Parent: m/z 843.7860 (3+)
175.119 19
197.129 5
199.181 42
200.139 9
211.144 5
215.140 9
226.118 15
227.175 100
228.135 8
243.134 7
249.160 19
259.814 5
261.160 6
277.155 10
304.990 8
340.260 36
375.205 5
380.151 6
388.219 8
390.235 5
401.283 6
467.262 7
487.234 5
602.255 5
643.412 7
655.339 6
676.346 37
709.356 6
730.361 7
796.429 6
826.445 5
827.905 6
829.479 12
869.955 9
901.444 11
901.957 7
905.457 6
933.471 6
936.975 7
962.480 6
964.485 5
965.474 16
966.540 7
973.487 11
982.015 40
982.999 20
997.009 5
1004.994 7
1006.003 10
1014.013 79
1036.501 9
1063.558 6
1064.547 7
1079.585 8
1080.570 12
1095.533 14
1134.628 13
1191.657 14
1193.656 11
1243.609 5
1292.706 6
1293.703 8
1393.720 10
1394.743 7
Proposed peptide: LLLYPGAFNM[+15.9949]TTGPAHWELLIR
Estimated confidence: confident
Mods: oxidation on M10; Calculated monoisotopic mass: 2528.3250 Da; Share of listed intensity explained: 62%; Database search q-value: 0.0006; Measured neutral mass: 2528.336 Da; Residues whose order the peaks leave open: F8-T11, P14-A15, E18-L19
Annotated peaks: 175.119 y1 | 199.181 a2 | 215.140 EL-CO internal | 226.118 PGA internal | 227.175 b2 | 243.134 EL internal | 249.160 LY-CO internal | 277.155 LY internal | 340.260 b3 | 390.235 LLY internal | 401.283 y3 | 643.412 y5 | 829.479 y6 | 901.444 y15²⁺ | 936.975 y16²⁺ | 965.474 y17²⁺ | 966.540 y7 | 982.015 y18-CH4SO²⁺ | 1004.994 y18-H2O²⁺ | 1014.013 y18²⁺ | 1095.533 y19²⁺ | 1134.628 y9 | 1191.657 y10 | 1292.706 y11 | 1293.703 y11 isotope

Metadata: The proteins were cleaved with trypsin. The instrument in this experiment was Q Exactive HF-X; ions were fragmented by HCD.